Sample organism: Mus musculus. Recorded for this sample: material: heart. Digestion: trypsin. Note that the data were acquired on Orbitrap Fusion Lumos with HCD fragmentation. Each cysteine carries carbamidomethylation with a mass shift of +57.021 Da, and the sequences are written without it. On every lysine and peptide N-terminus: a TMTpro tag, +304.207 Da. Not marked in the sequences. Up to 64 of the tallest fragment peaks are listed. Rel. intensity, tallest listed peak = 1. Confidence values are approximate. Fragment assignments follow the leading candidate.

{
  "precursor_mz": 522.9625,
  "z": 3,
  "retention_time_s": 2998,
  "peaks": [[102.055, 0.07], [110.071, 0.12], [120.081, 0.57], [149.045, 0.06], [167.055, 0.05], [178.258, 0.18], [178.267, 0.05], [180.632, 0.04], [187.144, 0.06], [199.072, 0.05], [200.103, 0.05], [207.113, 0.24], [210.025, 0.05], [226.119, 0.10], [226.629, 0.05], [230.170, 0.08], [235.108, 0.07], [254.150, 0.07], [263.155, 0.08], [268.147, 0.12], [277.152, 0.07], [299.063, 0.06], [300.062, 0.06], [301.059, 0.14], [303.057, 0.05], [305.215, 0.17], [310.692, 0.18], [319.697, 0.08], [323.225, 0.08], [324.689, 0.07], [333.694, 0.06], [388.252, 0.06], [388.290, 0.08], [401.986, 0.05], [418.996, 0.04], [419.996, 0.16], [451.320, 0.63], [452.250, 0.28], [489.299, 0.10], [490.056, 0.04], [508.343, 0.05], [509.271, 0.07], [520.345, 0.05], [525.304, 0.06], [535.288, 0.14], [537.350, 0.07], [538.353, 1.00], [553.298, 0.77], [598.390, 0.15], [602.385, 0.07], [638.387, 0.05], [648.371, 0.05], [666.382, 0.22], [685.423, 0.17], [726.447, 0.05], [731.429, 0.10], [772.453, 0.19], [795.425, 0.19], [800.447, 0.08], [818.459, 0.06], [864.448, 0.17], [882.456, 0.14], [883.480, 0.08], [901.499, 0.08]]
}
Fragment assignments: [(451.320, "y1+"), (538.353, "y2+"), (685.423, "y3+"), (772.453, "y4+"), (901.499, "y5+"), (452.250, "b1+"), (553.298, "b2+"), (666.382, "b3+"), (795.425, "b4+"), (882.456, "b5+"), (520.345, "y2-H2O+"), (883.480, "y5-H2O+"), (489.299, "b2-CH4SO+"), (535.288, "b2-H2O+"), (602.385, "b3-CH4SO+"), (648.371, "b3-H2O+"), (731.429, "b4-CH4SO+"), (818.459, "b5-CH4SO+"), (864.448, "b5-H2O+"), (525.304, "a2+"), (638.387, "a3+"), (207.113, "SF-CO internal"), (235.108, "SF internal"), (102.055, "Imm-E"), (120.081, "Imm-F"), (305.215, "intact tag")]
Peptide matches:
- M[+15.9949]TLESFSK: firm
Modifications: oxidation on M1; Formula: C57[13C]14H117N11[15N]4O21S; Error: +2.3 ppm; Share of listed intensity explained: 66%; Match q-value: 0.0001; Protein: Glutathione S-transferase omega-1 (Gsto1, O09131); Location: 115-122; Protein's organism: Mus musculus; Measured neutral mass: 1565.866 Da; Residues whose order the peaks leave open: none